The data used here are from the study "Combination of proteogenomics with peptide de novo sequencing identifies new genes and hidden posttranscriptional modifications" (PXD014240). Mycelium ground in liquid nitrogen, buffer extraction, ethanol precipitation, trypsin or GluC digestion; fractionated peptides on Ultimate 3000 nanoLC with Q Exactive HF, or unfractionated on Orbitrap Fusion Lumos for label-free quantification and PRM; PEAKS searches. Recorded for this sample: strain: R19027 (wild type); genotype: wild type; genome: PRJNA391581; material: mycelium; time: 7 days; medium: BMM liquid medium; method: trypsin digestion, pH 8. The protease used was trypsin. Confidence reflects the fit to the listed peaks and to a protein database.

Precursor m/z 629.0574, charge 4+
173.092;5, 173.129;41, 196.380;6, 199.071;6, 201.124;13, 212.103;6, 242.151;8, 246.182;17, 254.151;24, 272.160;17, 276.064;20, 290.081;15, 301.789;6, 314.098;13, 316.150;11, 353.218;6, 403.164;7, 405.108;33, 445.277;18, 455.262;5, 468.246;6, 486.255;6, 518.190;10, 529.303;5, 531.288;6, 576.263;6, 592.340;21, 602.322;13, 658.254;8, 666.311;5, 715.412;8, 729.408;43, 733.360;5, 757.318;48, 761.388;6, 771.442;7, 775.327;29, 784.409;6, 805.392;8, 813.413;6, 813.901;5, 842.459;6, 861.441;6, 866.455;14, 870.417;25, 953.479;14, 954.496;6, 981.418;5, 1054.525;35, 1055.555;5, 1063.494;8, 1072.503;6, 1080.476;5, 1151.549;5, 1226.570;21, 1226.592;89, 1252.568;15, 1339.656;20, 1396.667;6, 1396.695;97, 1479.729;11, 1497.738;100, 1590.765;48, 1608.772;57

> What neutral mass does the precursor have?
With 1.00728 as the proton mass, (m/z − 1.00728) × 4 = 2512.200 Da.

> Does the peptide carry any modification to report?
Yes, modified as follows: carbamidomethylation on C6.

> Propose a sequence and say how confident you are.
VATVDC(cam)ELQTGLGDTSHHFAQVK
Confidence in the match: confident

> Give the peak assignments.
mz,ion
246.182,y2
445.277,y4
592.340,y5
729.408,y6
866.455,y7
953.479,y8
1054.525,y9
1226.592,y11
1339.656,y12
1396.695,y13
1497.738,y14
813.413,y15^2
805.392,y22^3
272.160,b3
486.255,b5
775.327,b7
1151.549,y10-H2O
1479.729,y14-H2O
1608.772,y15-NH3
861.441,y16-NH3^2
1063.494,y19-NH3^2
254.151,b3-H2O
353.218,b4-H2O
468.246,b5-H2O
757.318,b7-H2O
870.417,b8-H2O
173.092,internal-AT
173.129,internal-TV-CO
201.124,internal-TV
242.151,internal-LQ
276.064,internal-DC(cam)
290.081,internal-C(cam)E
316.150,internal-TVD
403.164,internal-C(cam)EL
405.108,internal-DC(cam)E
518.190,internal-DC(cam)EL

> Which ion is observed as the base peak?
m/z 1497.738: y14, the last 14 residues (TGLGDTSHHFAQVK), charge 1+.

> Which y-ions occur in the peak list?
y2, y4, y5, y6, y7, y8, y9, y11, y12, y13, y14, y15 and y22.